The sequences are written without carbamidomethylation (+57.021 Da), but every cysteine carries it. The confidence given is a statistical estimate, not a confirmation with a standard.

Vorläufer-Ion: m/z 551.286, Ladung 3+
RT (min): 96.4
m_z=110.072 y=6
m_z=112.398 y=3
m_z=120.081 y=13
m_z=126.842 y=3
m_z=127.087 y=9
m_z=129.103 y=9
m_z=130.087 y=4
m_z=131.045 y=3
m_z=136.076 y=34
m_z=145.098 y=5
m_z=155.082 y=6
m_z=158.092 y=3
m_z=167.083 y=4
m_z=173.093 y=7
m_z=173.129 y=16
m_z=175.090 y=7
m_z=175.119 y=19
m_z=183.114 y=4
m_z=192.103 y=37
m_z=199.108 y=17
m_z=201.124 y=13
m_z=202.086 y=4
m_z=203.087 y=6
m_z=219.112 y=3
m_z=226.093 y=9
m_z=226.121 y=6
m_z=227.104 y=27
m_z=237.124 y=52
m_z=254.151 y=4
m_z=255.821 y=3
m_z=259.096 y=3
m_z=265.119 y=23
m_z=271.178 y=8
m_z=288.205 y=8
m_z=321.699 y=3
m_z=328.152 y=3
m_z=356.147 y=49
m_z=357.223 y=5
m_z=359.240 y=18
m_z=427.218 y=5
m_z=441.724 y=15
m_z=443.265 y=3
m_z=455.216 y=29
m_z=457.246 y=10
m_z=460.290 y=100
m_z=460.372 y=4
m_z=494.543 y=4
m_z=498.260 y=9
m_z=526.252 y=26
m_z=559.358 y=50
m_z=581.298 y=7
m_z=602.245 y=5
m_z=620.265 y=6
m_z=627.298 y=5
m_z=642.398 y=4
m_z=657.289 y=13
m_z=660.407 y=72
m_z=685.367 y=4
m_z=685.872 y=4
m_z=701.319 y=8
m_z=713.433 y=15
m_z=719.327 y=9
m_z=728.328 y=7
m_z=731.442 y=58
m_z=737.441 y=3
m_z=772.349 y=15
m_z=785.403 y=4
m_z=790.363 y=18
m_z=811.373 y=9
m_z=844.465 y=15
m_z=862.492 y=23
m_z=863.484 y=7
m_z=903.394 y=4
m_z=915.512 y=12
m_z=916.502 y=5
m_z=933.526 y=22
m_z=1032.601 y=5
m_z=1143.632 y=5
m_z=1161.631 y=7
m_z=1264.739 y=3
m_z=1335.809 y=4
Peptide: YTPEEVAMATVTALR (almost certain, 99%)
Calculated mass: 1650.8287 Da; Bonds covered: 12 of 14; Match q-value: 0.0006; Protein: Fructose-bisphosphate aldolase (ALDOA, A0A6J0U140); Protein's organism: Pogona vitticeps; Observed mass: 1650.836 Da; Order not fixed by the main ion series: Y1-T2, P3-E4
Ions assigned:
460.290  y4
660.407  y6
731.442  y7
237.124  a2
559.358  y5
356.147  internal PEE
136.076  imm(Y)
455.216  internal PEEV
227.104  internal PE
526.252  internal PEEVA
862.492  y8
265.119  b2
933.526  y9
175.119  y1
359.240  y3
790.363  b7
199.108  internal TP
173.129  internal TV-CO
844.465  y8-H2O
713.433  y7-H2O
772.349  b7-H2O
657.289  internal PEEVAM
201.124  internal TV
915.512  y9-H2O
719.327  b6
271.178  y2-NH3
288.205  y2
701.319  b6-H2O
1161.631  y11
173.093  internal AT
175.090  internal AM-CO
620.265  b5
155.082  internal AT-H2O
203.087  internal AM
1143.632  y11-H2O
916.502  y9-NH3
145.098  internal AT-CO
1032.601  y10
357.223  y7-H2O++
602.245  b5-H2O
183.114  internal TV-H2O
642.398  y6-H2O
903.394  b8-H2O
685.872  y13-H2O++ 13C
685.367  y13-H2O++
328.152  internal TPE
321.699  y6-H2O++
158.092  y1-NH3
443.265  y4-NH3

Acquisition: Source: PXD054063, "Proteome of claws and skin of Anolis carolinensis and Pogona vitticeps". The study's record names Anolis carolinensis and Pogona vitticeps. Conditions of this sample: material: back skin. Proteins were subjected to digestion with trypsin. Instrument = Orbitrap Exploris 480; fragmentation = HCD.